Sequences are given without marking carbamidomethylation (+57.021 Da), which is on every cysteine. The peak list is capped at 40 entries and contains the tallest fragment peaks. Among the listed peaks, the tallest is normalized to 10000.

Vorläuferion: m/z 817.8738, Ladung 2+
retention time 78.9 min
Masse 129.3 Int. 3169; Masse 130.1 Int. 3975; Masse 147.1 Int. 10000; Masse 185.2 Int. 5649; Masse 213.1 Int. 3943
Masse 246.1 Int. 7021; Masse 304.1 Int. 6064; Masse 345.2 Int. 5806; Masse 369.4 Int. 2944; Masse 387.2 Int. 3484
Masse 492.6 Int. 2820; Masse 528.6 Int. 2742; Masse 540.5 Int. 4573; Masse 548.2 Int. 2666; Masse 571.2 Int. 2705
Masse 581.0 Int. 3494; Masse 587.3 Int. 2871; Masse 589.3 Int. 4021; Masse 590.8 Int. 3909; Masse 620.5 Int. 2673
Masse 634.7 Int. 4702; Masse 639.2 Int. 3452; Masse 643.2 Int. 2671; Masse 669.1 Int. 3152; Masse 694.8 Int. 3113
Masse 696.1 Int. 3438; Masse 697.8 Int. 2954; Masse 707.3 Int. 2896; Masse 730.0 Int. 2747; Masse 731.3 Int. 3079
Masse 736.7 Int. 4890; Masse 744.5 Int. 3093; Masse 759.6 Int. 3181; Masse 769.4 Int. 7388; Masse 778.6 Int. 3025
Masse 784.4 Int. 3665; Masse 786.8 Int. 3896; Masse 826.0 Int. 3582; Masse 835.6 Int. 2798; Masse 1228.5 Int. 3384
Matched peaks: 147.1 y1, 769.4 precursor-H3PO4++, 246.1 y2, 304.1 b2, 345.2 y3, 540.5 b9-H3PO4++, 589.3 b9++, 387.2 b3-H3PO4, 696.1 b12-H3PO4++ or b5-NH3, 571.2 a4, 643.2 y6-NH3
Candidate sequences:
1) RFT(ph)NNDM(ox)DSIVVK	0.55
2) RFTNNDM(ox)DS(ph)IVVK	0.45
These differ only in where the modification sits.
Protein match: Vacuolar amino acid transporter 1 (AVT1, P47082); Residues: 179-191

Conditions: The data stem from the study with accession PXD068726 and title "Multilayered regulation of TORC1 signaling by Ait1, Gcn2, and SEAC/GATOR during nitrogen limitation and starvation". The sample derives from Saccharomyces cerevisiae. Cleavage enzyme: trypsin. Recorded on Orbitrap Fusion Lumos. Expect fragment mass errors of up to 0.5 m/z.